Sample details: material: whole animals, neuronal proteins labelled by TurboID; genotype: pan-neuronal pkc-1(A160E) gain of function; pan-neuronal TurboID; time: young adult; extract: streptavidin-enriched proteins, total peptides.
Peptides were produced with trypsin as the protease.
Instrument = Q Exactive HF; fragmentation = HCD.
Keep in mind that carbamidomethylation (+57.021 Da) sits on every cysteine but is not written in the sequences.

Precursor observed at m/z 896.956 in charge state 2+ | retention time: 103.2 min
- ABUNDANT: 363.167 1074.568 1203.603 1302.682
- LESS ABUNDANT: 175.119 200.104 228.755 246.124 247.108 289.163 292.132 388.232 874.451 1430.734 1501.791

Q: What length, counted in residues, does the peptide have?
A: The peptide has 15 residues.

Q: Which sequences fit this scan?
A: QYAQVETVCNLVVNR (99%)

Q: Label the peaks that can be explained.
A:
| m/z | ion |
|---|---|
| 1203.603 | y_10 |
| 363.167 | b_3 |
| 1074.568 | y_9 |
| 1302.682 | y_11 |
| 1430.734 | y_12 |
| 1501.791 | y_13 |
| 200.104 | AQ internal |
| 874.451 | y_7 |
| 388.232 | y_3 |
| 175.119 | y_1 |
| 292.132 | b_2 |
| 289.163 | y_2 |

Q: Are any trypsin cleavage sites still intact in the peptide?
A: Zero missed sites.

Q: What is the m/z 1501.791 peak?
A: Ion: y_13. m/z: 1501.791. Corresponds to the last 13 residues (AQVETVCNLVVNR), charge 1+.